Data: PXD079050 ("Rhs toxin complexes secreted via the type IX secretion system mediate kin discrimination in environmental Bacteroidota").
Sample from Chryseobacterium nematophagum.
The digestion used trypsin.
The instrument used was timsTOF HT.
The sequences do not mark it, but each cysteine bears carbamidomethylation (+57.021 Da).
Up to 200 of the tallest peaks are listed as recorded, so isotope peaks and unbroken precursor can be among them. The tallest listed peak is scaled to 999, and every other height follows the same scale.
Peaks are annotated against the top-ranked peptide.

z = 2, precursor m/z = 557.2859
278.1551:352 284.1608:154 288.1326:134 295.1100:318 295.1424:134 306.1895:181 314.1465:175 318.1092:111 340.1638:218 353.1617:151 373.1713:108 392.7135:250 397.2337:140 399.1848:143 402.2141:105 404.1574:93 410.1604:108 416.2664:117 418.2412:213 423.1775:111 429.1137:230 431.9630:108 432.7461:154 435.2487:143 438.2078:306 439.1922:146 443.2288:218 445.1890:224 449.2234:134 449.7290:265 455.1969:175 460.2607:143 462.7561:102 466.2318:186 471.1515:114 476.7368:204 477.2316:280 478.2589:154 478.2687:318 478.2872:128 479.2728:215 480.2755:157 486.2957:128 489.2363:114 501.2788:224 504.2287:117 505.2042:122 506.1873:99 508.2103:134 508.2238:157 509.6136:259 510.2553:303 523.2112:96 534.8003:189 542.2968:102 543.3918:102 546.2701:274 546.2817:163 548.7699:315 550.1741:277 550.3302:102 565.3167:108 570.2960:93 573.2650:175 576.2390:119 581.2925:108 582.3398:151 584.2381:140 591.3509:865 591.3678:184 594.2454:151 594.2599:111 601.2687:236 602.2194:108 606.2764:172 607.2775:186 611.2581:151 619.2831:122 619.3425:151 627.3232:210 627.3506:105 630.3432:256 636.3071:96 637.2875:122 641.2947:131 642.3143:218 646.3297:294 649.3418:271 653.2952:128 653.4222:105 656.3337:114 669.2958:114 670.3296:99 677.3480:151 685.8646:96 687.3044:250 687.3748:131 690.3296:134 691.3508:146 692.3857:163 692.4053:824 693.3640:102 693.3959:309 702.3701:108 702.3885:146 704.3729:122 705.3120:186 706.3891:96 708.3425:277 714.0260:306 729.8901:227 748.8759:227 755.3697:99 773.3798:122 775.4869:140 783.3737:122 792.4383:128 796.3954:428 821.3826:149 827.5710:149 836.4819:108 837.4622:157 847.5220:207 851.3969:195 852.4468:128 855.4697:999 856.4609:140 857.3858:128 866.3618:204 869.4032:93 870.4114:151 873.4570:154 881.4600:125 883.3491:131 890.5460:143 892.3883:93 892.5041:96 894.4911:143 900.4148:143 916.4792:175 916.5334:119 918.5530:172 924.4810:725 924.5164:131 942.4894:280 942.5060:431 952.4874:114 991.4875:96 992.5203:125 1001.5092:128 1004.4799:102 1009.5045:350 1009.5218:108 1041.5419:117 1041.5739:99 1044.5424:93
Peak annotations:
y2 +MK 278.1551
y4 +SI 478.2687
y5 +L 591.3509
y6 +T 692.4053
y7 +Y 855.4697
y8 +S 942.4894
b5 523.2112
b6 +L 636.3071
y4-18 460.2607
y7-18 837.4622
y8-18 924.4810
y8-18^2 462.7561
b4-18 404.1574
b5-18 505.2042
b5-17 506.1873
b6-17 619.2831
b7-18 705.3120
prec-17^2 548.7699
y4+i 479.2728
Call: NGSYTLSIMK (0.99)
Modified residues: none
Molecular formula: C48H80N12O16S
Monoisotopic mass: 1112.5536 Da
Precursor error: +3.3 ppm
Backbone bonds with an ion: 6 of 9
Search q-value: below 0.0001
From protein: T9SS C-terminal target domain-containing protein (D1632_17435, A0A3M7L7U5)
Residues: 776-785
Precursor neutral mass: 1112.557 Da